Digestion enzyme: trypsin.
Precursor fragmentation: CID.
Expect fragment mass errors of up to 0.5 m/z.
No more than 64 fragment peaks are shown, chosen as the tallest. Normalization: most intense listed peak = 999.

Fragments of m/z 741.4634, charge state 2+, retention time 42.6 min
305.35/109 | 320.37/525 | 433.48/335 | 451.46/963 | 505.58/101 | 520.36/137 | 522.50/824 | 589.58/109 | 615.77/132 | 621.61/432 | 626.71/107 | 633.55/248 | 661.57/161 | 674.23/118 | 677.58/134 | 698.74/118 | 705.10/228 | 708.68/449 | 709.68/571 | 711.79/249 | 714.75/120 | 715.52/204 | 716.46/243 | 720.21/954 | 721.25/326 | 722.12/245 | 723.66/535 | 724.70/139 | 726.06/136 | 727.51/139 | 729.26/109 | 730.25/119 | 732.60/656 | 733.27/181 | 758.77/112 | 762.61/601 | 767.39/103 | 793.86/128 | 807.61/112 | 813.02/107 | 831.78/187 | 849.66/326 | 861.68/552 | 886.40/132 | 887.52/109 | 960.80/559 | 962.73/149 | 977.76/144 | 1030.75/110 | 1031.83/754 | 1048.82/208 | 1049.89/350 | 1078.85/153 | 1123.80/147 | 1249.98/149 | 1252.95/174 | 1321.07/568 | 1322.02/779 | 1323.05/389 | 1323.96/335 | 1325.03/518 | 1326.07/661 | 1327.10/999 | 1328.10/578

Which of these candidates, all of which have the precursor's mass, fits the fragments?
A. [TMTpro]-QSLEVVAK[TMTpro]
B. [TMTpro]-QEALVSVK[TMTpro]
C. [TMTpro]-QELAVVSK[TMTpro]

A, i.e. [TMTpro]-QSLEVVAK[TMTpro].

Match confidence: 0.99
What each peak is:
b1 433.48
y1 451.46
y2-NH3 505.58
b2 520.36
y2 522.50
y3 621.61
b3 633.55
precursor-H2O²⁺ 732.60
b4 762.61
y5 849.66
b5 861.68
b6 960.80
y6 962.73
b7 1031.83
y7 1049.89